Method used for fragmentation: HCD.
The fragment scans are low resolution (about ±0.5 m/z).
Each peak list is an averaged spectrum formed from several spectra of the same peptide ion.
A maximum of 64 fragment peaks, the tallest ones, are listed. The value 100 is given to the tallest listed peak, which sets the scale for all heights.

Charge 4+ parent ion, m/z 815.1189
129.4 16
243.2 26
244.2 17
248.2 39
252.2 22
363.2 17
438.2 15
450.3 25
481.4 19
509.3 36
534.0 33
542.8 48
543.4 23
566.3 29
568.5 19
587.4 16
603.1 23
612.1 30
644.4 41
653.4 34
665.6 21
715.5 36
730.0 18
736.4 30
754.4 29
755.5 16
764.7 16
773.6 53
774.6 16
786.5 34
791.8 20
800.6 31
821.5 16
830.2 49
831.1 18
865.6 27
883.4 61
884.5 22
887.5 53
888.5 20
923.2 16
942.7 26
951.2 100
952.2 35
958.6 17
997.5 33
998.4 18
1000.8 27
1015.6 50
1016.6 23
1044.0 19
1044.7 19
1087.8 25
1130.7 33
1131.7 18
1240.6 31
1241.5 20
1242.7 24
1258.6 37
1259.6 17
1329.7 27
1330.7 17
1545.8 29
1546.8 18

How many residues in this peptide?
The peptide has 34 residues.

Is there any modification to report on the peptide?
The answer is no.

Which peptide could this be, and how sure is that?
HNEGAGSTENSSSVGNALSESLNGATAAGHSDTK 0.99

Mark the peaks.
248.2 → y2
252.2 → b2
363.2 → y3 or b3-H2O
438.2 → b4
450.3 → y4
481.4 → a5
509.3 → b5
542.8 → b11^2
566.3 → b6
587.4 → y5
644.4 → y6
653.4 → b7
665.6 → y14^2
715.5 → y7
730.0 → y15^2
736.4 → b8-H2O
754.4 → b8
755.5 → b8 isotope
773.6 → y16^2
786.5 → y8
800.6 → b17^2
830.2 → y17^2
865.6 → y18^2
883.4 → b9
884.5 → b9 isotope
887.5 → y9
888.5 → y9 isotope
951.2 → y20^2
958.6 → y10
997.5 → b10
998.4 → b10 isotope
1000.8 → y21^2
1015.6 → y11
1016.6 → y11 isotope
1044.0 → y22^2
1087.8 → y23^2
1240.6 → b13-H2O
1242.7 → y13
1258.6 → b13
1259.6 → b13 isotope
1329.7 → y14 or a14
1545.8 → y16
1546.8 → y16 isotope

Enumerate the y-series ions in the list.
y2, y4, y5, y6, y7, y8, y9, y10, y11, y13, y14, y15, y16, y17, y18, y20, y21, y22 and y23.

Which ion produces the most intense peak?
The identity of the m/z 951.2 peak is y20^2: the last 20 residues (GNALSESLNGATAAGHSDTK), charge 2+.

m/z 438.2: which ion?
For m/z 438.2, the assignment is b4: the first 4 residues (HNEG), charge 1+.